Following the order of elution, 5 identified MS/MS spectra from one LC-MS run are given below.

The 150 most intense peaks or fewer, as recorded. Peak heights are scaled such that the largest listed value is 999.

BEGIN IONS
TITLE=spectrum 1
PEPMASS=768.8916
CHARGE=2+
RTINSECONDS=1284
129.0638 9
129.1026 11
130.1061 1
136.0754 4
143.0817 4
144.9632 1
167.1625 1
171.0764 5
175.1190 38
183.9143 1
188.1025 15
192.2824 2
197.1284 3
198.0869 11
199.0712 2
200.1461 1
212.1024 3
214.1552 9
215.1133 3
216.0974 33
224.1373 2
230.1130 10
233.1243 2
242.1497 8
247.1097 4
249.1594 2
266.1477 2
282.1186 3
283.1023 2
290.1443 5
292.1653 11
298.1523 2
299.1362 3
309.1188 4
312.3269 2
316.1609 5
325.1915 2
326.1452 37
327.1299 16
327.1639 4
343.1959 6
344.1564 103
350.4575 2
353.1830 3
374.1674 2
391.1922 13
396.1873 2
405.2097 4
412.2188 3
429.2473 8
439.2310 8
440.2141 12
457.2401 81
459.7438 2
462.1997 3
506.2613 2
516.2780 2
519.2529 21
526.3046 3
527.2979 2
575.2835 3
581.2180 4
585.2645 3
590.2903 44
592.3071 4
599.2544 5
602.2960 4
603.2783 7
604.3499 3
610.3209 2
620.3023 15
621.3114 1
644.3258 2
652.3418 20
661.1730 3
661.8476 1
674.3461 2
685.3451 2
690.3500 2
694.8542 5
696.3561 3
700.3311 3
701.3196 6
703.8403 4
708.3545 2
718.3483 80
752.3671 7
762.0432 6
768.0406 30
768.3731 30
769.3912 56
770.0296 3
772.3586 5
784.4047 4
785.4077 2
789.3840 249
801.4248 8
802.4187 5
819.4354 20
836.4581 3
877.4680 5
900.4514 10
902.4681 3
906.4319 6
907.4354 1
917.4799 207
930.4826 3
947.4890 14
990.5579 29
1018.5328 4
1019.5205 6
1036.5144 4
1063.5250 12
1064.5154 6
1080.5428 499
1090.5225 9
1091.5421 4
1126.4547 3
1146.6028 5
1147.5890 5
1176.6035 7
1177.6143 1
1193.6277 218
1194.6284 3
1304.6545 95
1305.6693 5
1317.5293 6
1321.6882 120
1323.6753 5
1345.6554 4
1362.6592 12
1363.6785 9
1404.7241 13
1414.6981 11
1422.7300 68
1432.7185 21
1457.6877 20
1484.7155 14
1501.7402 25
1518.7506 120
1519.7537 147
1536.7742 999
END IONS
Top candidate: NTQIYKAQAQTDR
Estimated confidence: 0.99
Chemical formula: C64H105N21O23; Monoisotopic mass: 1535.7692 Da; Precursor error: -0.4 ppm; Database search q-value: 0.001; Species: Homo sapiens
Peak identities: 175.1190 is y1 | 290.1443 is y2 | 391.1922 is y3 | 519.2529 is y4 | 590.2903 is y5 | 718.3483 is y6 | 789.3840 is y7 | 917.4799 is y8 | 1080.5428 is y9 | 1193.6277 is y10 | 1321.6882 is y11 | 1422.7300 is y12 | 216.0974 is b2 | 344.1564 is b3 | 457.2401 is b4 | 620.3023 is b5 | 819.4354 is b7 | 947.4890 is b8 | 1018.5328 is b9 | 1362.6592 is b12 | 374.1674 is y3-NH3 | 700.3311 is y6-H2O | 701.3196 is y6-NH3 | 772.3586 is y7-NH3 | 900.4514 is y8-NH3 | 1063.5250 is y9-NH3 | 1176.6035 is y10-NH3 | 1304.6545 is y11-NH3 | 652.3418 is y11-H2O^2+ | 1404.7241 is y12-H2O | 198.0869 is b2-H2O | 199.0712 is b2-NH3 | 326.1452 is b3-H2O | 327.1299 is b3-NH3 | 439.2310 is b4-H2O | 440.2141 is b4-NH3 | 602.2960 is b5-H2O | 603.2783 is b5-NH3 | 801.4248 is b7-H2O | 188.1025 is a2 | 316.1609 is a3 | 429.2473 is a4 | 592.3071 is a5 | 1536.7742 is prec | 212.1024 is TQ-H2O internal | 214.1552 is QI-CO internal | 230.1130 is TQ internal | 242.1497 is QI internal | 292.1653 is YK internal | 343.1959 is TQI internal | 405.2097 is QIY internal | 506.2613 is TQIY internal | 136.0754 is immonium Y | 621.3114 is b5 13C | 1177.6143 is y10-NH3 13C | 1194.6284 is y10 13C | 1305.6693 is y11-NH3 13C

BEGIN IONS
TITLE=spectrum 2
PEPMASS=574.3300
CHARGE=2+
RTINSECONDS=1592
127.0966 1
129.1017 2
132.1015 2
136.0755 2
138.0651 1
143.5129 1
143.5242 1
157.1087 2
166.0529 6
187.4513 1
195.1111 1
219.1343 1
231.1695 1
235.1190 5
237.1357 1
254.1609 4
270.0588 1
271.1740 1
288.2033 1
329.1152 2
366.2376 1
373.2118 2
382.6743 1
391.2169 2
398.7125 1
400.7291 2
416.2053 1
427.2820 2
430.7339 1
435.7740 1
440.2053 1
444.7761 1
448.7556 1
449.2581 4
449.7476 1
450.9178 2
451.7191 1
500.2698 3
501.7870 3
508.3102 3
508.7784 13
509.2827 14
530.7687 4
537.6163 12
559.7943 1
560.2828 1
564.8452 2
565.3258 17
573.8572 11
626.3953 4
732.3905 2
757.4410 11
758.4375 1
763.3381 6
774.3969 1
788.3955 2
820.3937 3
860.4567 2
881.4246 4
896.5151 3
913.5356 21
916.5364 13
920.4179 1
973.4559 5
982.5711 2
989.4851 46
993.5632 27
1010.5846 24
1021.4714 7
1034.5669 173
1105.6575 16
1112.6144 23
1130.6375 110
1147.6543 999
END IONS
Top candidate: HPRMPLQRL
Estimated confidence: 0.90
Chemical formula: C50H86N18O11S; Monoisotopic mass: 1146.6444 Da; Precursor error: +0.9 ppm; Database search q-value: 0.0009; Species: Homo sapiens
Peak identities: 132.1015 is y1 | 288.2033 is y2 | 626.3953 is y5 | 757.4410 is y6 | 913.5356 is y7 | 1010.5846 is y8 | 235.1190 is b2 | 391.2169 is b3 | 732.3905 is b6 | 860.4567 is b7 | 430.7339 is b7^2+ | 508.7784 is b8^2+ | 271.1740 is y2-NH3 | 896.5151 is y7-NH3 | 448.7556 is y7-NH3^2+ | 993.5632 is y8-NH3 | 373.2118 is b3-H2O | 500.2698 is b8-NH3^2+ | 565.3258 is prec-H2O^2+ | 1147.6543 is prec | 509.2827 is b8^2+ 13C | 758.4375 is y6 13C

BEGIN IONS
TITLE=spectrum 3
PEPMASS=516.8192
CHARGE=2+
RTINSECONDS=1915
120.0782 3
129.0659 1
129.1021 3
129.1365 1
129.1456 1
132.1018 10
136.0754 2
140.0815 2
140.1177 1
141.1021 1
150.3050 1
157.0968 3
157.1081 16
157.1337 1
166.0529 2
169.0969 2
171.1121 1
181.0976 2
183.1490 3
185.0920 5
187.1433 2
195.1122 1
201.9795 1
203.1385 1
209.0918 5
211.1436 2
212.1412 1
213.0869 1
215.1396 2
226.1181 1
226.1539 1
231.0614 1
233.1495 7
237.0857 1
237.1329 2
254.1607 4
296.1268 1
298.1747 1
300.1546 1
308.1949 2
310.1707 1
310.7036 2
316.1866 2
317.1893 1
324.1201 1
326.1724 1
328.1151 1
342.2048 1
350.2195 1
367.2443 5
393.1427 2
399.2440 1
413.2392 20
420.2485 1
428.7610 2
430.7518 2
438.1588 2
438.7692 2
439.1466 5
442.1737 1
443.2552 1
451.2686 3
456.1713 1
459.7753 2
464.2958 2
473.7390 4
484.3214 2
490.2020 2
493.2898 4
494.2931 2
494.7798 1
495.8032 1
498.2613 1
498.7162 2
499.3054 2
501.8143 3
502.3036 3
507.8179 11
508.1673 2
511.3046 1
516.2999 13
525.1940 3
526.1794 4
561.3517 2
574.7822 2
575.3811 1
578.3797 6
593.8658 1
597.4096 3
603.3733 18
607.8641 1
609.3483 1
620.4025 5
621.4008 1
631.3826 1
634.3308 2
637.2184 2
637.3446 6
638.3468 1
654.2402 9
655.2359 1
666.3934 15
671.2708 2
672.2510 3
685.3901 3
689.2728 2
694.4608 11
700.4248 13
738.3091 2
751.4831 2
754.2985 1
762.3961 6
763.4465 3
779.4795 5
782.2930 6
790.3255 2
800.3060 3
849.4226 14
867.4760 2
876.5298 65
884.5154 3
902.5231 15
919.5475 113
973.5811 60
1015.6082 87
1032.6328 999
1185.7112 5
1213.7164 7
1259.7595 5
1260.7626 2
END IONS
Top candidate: LPRPRPPSL
Estimated confidence: 0.90
Chemical formula: C47H81N15O11; Monoisotopic mass: 1031.6240 Da; Precursor error: -0.1 ppm; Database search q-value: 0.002; Species: Homo sapiens
Peak identities: 132.1018 is y1 | 316.1866 is y3 | 413.2392 is y4 | 666.3934 is y6 | 919.5475 is y8 | 211.1436 is b2 | 367.2443 is b3 | 464.2958 is b4 | 620.4025 is b5 | 310.7036 is b5^2+ | 451.2686 is b8^2+ | 298.1747 is y3-H2O | 902.5231 is y8-NH3 | 350.2195 is b3-NH3 | 603.3733 is b5-NH3 | 700.4248 is b6-NH3 | 399.2440 is b7-NH3^2+ | 884.5154 is b8-NH3 | 183.1490 is a2 | 507.8179 is prec-H2O^2+ | 1032.6328 is prec | 317.1893 is y3 13C | 621.4008 is b5 13C

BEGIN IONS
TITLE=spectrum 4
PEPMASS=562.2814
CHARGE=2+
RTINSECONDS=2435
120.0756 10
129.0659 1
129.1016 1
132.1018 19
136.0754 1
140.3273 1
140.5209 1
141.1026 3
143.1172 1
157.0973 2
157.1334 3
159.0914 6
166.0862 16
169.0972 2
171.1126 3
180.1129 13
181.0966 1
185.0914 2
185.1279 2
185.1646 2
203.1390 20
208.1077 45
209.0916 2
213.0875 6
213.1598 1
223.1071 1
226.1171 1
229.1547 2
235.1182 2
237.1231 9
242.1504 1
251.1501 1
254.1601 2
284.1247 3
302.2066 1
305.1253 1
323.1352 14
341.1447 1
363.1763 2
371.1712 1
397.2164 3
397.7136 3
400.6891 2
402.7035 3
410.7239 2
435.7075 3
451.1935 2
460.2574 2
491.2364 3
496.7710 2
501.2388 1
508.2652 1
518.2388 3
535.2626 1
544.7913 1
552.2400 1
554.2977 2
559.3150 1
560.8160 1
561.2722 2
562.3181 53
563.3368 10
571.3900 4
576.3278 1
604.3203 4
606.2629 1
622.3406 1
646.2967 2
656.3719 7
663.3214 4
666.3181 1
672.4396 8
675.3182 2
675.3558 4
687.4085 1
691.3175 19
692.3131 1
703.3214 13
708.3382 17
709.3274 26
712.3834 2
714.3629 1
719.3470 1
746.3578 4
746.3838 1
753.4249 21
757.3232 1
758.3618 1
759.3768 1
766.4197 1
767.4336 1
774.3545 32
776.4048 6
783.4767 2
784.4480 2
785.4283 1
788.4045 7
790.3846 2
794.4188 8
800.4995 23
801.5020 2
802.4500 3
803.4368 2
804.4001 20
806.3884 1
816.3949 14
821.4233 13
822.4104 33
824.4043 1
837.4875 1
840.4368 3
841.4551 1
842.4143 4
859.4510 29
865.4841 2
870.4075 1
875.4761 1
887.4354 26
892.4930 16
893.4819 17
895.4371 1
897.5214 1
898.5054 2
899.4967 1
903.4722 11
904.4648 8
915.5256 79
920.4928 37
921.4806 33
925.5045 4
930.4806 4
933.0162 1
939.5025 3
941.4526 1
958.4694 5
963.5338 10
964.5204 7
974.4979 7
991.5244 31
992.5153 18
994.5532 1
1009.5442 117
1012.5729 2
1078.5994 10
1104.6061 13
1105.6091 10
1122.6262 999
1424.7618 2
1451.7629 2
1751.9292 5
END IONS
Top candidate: APDPHQQLAF
Estimated confidence: 0.90
Chemical formula: C51H74N14O15; Monoisotopic mass: 1122.5458 Da; Precursor error: +2.2 ppm; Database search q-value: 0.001; Species: Homo sapiens
Peak identities: 166.0862 is y1 | 237.1231 is y2 | 840.4368 is y7 | 169.0972 is b2 | 284.1247 is b3 | 518.2388 is b5 | 646.2967 is b6 | 774.3545 is b7 | 887.4354 is b8 | 958.4694 is b9 | 460.2574 is y4-H2O | 757.3232 is b7-NH3 | 870.4075 is b8-NH3 | 435.7075 is b8-NH3^2+ | 941.4526 is b9-NH3 | 141.1026 is a2 | 746.3578 is a7 | 930.4806 is a9

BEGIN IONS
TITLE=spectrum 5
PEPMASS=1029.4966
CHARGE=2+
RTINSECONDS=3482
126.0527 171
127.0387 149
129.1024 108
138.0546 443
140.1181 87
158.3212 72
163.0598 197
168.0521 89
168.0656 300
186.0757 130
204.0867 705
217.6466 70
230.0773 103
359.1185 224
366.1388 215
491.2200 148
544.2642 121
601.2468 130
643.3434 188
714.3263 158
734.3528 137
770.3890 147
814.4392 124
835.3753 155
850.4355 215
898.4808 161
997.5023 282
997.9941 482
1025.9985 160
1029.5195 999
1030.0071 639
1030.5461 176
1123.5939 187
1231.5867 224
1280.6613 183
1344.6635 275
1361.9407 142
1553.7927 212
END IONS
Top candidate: NDELEIIEGM(+15.99)KFDRGYI
Estimated confidence: 0.90
Chemical formula: C90H140N22O31S; Monoisotopic mass: 2056.9776 Da; Precursor error: +0.5 ppm; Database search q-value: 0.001; Species: Homo sapiens
Peak identities: 770.3890 is y6 | 898.4808 is y7 | 1231.5867 is y10 | 1344.6635 is y11 | 850.4355 is y14^2+ | 230.0773 is b2 | 359.1185 is b3 | 601.2468 is b5 | 714.3263 is b6 | 1280.6613 is y11-CH4SO | 997.5023 is prec-CH4SO^2+

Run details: Sample from Homo sapiens. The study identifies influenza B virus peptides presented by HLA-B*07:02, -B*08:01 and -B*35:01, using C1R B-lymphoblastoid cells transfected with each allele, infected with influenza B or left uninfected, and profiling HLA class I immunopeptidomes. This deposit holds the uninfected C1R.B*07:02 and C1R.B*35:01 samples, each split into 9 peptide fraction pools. Cryomilled cell lysis, HLA-I immunoaffinity purification with W6/32, acid elution, RP-HPLC fractionation pooled into 9 pools, iRT peptides spiked; DDA LC-MS/MS on Q Exactive Plus. Conditions of this sample: strain: C1R.B*07:02; material: B-lymphoblastoid cells; genotype: transfected with HLA-B*07:02; treatment: uninfected; extract: HLA class I peptides immunopurified with W6/32 antibody; fraction: pool 6. The peptides under study were measured in the absence of a protease digestion step.